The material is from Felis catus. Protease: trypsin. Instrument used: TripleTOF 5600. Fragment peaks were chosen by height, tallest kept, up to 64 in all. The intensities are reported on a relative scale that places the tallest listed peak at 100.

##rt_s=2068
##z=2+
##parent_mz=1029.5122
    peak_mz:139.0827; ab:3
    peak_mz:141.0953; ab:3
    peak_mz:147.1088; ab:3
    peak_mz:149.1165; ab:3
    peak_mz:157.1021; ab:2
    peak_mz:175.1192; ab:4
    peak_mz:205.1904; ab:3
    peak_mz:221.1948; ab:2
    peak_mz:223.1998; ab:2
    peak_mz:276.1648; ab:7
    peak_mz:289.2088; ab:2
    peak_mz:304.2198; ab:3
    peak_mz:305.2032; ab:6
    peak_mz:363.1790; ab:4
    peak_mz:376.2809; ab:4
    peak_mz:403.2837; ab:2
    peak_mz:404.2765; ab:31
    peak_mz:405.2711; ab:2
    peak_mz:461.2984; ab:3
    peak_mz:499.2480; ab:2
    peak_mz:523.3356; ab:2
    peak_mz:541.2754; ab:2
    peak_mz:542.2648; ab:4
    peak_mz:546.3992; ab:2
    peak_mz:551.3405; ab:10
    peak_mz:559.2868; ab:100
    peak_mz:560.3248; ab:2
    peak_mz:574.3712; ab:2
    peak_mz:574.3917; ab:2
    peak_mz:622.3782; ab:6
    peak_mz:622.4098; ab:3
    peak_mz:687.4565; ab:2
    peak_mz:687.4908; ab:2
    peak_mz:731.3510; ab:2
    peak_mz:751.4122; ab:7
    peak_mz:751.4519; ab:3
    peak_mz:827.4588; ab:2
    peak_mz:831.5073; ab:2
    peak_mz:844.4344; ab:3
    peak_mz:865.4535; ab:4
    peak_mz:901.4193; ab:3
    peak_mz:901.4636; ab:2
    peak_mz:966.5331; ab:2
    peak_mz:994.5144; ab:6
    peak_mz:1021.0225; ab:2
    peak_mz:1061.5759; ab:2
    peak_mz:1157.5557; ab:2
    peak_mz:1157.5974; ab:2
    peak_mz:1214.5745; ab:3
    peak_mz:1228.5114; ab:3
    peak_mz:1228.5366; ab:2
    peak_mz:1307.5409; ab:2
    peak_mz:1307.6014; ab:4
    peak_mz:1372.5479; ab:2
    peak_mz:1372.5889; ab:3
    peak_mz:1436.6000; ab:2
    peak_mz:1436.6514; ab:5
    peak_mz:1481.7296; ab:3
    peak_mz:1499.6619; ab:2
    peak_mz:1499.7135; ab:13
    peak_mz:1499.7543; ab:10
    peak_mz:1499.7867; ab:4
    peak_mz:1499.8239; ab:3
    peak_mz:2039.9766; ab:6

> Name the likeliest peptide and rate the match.
[+304.2054]-VFAENEYGIGDPGETR [99%]

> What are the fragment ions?
y1 at 175.12, y2 at 276.16, a1 at 376.28, b1 at 404.28, y5-H2O at 541.28, y5-NH3 at 542.26, b2 at 551.34, y5 at 559.29, b3 at 622.38, b6 at 994.51, b7 at 1157.60, y12 at 1307.60, y13 at 1436.65, b11-H2O at 1481.73, b11 at 1499.71